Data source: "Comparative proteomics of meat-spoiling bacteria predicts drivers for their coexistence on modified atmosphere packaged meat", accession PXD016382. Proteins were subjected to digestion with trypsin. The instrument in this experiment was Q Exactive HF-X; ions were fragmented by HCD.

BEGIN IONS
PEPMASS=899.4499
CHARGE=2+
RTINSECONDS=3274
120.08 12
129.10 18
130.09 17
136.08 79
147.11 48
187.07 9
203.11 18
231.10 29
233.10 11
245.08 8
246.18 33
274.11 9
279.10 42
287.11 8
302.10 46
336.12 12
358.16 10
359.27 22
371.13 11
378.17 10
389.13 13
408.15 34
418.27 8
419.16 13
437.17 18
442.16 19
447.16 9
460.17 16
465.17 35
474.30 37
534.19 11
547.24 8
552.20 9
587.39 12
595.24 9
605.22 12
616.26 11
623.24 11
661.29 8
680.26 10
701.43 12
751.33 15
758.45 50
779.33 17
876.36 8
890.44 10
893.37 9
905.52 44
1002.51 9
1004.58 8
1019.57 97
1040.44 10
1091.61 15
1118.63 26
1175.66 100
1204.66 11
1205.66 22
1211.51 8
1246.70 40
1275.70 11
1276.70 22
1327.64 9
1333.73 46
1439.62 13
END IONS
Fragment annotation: y(1)+ +K = 147.11, y(2)+ +V = 246.18, y(3)+ +L = 359.27, y(4)+ +D = 474.30, y(5)+ +I = 587.39, y(6)+ +N = 701.43, y(7)+ +G = 758.45, y(8)+ +F = 905.52, y(9)+ +N = 1019.57, y(10)+ +V = 1118.63, y(11)+ +G = 1175.66, y(12)+ +A = 1246.70, y(13)+ +S = 1333.73, b(2)+ +YN(deam) = 279.10, b(3)+ +G = 336.12, b(4)+ +E = 465.17, b(5)+ +S = 552.20, b(6)+ +A = 623.24, b(7)+ +G = 680.26, b(8)+ +V = 779.33, b(9)+ +N = 893.37, b(10)+ +F = 1040.44, b(12)+ +GN = 1211.51, b(14)+ +ID = 1439.62, y(1)-H2O+ = 129.10, y(1)-NH3+ = 130.09, b(4)-H2O+ = 447.16, b(5)-H2O+ = 534.19, b(6)-H2O+ = 605.22, a(4)+ = 437.17, a(6)+ = 595.24, a(8)+ = 751.33, precursor-H2O++ = 890.44, internal GE = 187.07, internal GES = 274.11, internal N(deam)GE = 302.10, internal N(deam)GES = 389.13, imm(F) = 120.08, imm(Y) = 136.08
Proposed peptides:
1) YN(deam)GESAGVNFGNIDLVK (0.98)
Mods: deamidation on N2 | Elemental formula: C79H120N20O28 | Theoretical neutral mass: 1796.8581 Da | Precursor mass error: +15.1 ppm | Explained intensity: 75% | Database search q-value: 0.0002